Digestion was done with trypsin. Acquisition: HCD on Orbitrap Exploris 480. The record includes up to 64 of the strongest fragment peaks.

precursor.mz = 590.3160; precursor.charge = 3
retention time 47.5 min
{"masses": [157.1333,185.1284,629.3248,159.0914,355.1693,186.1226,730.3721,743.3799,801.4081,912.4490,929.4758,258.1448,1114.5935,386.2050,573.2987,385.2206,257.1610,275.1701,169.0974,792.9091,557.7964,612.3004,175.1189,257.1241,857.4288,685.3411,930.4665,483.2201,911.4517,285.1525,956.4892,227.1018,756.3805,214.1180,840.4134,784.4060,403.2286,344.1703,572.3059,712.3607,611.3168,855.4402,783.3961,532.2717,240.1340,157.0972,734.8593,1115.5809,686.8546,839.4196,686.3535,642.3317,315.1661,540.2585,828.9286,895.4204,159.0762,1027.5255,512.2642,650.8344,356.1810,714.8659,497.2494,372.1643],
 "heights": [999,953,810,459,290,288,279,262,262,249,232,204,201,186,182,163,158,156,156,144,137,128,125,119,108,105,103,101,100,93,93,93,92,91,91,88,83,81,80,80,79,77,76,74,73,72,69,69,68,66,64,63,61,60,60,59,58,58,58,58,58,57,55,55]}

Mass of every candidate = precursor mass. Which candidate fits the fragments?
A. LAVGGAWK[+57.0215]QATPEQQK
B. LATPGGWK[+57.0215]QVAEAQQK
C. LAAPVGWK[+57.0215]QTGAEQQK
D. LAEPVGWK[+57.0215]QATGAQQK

Select A (LAVGGAWK[+57.0215]QATPEQQK).

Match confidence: probable
Fragment ions: VG internal 157.0972, a2 157.1333, imm W 159.0914, b2 185.1284, VGG internal 214.1180, PE internal 227.1018, QQ internal 257.1241, y2-H2O 257.1610, y2-NH3 258.1448, y2 275.1701, y5 2+ 315.1661, GGAW internal 372.1643, y3-H2O 385.2206, y3-NH3 386.2050, y3 403.2286, PEQQ internal 483.2201, y4 532.2717, y9 2+ 557.7964, y5-H2O 611.3168, y5-NH3 612.3004, y5 629.3248, y10 2+ 650.8344, y11 2+ 686.3535, y11 2+ M+1 686.8546, y6-H2O 712.3607, y12 2+ 714.8659, y6 730.3721, y13-NH3 2+ 734.8593, y13 2+ 743.3799, y7-H2O 783.3961, y14 2+ 792.9091, y7 801.4081, y8-H2O 911.4517, y8-NH3 912.4490, y8 929.4758, y9 1114.5935